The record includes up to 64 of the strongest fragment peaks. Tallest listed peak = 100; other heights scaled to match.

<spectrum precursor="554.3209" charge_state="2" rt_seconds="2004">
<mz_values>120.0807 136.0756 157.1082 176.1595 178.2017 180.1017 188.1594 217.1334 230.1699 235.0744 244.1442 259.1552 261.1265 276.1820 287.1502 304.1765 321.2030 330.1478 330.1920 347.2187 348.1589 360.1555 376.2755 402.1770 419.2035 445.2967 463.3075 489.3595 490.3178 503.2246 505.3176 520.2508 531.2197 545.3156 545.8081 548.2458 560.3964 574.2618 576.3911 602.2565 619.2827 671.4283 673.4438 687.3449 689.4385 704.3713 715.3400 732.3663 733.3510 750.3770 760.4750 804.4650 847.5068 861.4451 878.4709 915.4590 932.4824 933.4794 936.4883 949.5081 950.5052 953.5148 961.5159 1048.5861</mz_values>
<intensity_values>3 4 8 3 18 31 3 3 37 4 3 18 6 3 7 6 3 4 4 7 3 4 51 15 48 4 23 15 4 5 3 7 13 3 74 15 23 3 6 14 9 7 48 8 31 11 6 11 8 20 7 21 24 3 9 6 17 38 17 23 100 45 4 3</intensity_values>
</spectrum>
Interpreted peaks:
- 376.28: y1
- 489.36: y2
- 560.40: y3
- 689.44: y4
- 804.47: y5
- 304.18: b2
- 419.20: b3
- 548.25: b4
- 619.28: b5
- 732.37: b6
- 671.43: y4-H2O
- 287.15: b2-NH3
- 402.18: b3-NH3
- 531.22: b4-NH3
- 602.26: b5-NH3
- 715.34: b6-NH3
- 276.18: a2
- 520.25: a4
- 704.37: a6
- 545.32: prec-H2O++
- 545.81: prec-NH3++
- 120.08: F immonium
- 230.17: whole tag
Likeliest peptide: RFDEAIK(+229.16), 99%
Modifications: a TMT 6/10/11-plex tag on K7
From protein: ATP-dependent 6-phosphofructokinase, muscle type (Pfkm, P47857)
Protein positions: 366-372
Organism: Mus musculus
Precursor neutral mass: 1106.627 Da
Residues whose order the peaks leave open: R1-F2

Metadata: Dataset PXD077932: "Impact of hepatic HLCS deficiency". Source organism: Mus musculus. Recorded for this sample: run type: fraction series; material: liver; genotype: Hlcs floxed; time: 24 h fasted; tmt mix: eGFP-injected control and iCre-injected Hlcs liver knockout; fraction: 24. Protein cleavage by trypsin. Acquisition details: instrument Orbitrap Fusion Lumos, fragmentation HCD.